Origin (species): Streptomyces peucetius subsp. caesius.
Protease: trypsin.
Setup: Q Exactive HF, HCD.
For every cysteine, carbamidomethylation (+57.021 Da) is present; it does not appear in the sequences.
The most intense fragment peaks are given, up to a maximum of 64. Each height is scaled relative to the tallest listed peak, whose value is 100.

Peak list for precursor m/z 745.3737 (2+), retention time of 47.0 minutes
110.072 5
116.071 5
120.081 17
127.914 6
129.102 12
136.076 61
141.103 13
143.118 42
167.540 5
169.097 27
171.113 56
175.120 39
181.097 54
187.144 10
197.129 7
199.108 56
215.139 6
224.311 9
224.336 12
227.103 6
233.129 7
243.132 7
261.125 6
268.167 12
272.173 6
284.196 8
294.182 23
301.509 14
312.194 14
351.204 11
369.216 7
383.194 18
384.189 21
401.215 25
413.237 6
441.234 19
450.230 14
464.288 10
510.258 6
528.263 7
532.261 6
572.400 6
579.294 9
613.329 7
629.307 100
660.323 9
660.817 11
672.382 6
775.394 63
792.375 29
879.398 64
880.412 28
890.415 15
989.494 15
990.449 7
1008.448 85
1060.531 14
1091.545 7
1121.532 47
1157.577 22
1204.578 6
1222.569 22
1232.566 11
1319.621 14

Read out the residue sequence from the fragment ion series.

In neutral form, the 2+ precursor at m/z 745.3737 has a mass of 1488.733 Da.

y ladder (C-terminus first), start = water + proton (19.018):
y1 175.120: +156.102 = R
y3 401.215: +226.095 = a gap (could be E + P, in either order)
y4 532.261: +131.046 = M
y5 629.307: +97.046 = P
y6 792.375: +163.068 = Y
y7 879.398: +87.023 = S
y8 1008.448: +129.050 = E
y9 1121.532: +113.084 = L/I
y10 1222.569: +101.037 = T
y11 1319.621: +97.052 = P
From the end of the y ladder to the whole peptide (MH+): 170.12 = a gap (could be A + V, or G + L/I, in either order)

b ions in order from the N-terminus, measured from a proton (1.007):
b2 171.113: +170.106 = a gap (could be A + V, or G + L/I, in either order)
b3 268.167: +97.054 = P
b4 369.216: +101.049 = T

The steps fix [170.106]PTLESYPM[226.095]R, where a mass stands for residues that they leave open. L stands for leucine or isoleucine, which have the same mass.

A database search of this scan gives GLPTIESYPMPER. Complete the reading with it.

GL weighs 170.106, for the gap of 170.106.
PE weighs 226.095, for the gap of 226.095.
Calculated mass 1488.728 Da; observed 1488.733 Da.

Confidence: 99%
Annotation: 136.08 imm. Y, 143.12 a2, 171.11 b2, 175.12 y1, 181.10 int(PT-H2O), 187.14 int(TI-CO), 197.13 int(TI-H2O), 199.11 int(PT), 215.14 int(TI), 227.10 int(PE), 233.13 int(YP-CO), 243.13 int(IE), 261.13 int(YP), 268.17 b3, 294.18 int(LPT-H2O), 312.19 int(LPT), 351.20 b4-H2O, 369.22 b4, 384.19 y3-NH3, 401.22 y3, 441.23 int(PTIE), 464.29 b5-H2O, 532.26 y4, 629.31 y5, 660.32 y11^2+, 792.38 y6, 879.40 y7, 990.45 y8-H2O, 1008.45 y8, 1121.53 y9, 1204.58 y10-H2O, 1222.57 y10, 1319.62 y11
Probably mixed in: GIYPAVDPLDSTSR [z=2] - 450.23 y4, 775.39 y7, 989.49 y9, 1060.53 y10, 1157.58 y11